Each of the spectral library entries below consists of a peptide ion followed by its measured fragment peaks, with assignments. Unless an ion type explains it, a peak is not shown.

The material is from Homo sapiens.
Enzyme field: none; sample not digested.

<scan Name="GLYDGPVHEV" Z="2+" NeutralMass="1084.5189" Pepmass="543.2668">
<mz>136.076 143.118 637.332 752.356 915.423 384.190 580.307 171.113 251.103 279.098 391.212 267.110 897.413 458.216 483.260 197.129 169.133</mz>
<intensity>100 57 46 41 39 34 14 14 12 11 9 9 8 7 5 5 3</intensity>
<label>"Imm-Y" "a2" "y6" "y7" "y8" "y3" "y5" "b2" "int YD-CO" "int YD" "int GPVH" "int HE" "y8-H2O" "y8++" "y4" "int PV" "int PV-CO"</label>
</scan>
Confidence: 99%

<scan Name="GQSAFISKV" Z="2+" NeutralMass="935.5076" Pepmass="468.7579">
<mz>751.433 186.087 169.061 333.213 593.362 216.134 120.079 306.145 246.181 664.402 446.298 315.205 255.109 273.120 329.218 173.128 419.231 229.156 326.146 201.123</mz>
<intensity>100 66 61 48 47 47 45 37 32 29 26 11 11 10 9 9 9 8 7 7</intensity>
<label>"y7" "b2" "b2-NH3" "y3" "y5" "int SK" "Imm-F" "int SAF" "y2" "y6" "y4" "y3-H2O" "b3-H2O" "b3" "int ISK" "int IS-CO" "int SAFI" "y2-NH3" "b4-H2O" "int IS"</label>
</scan>
Confidence: 99%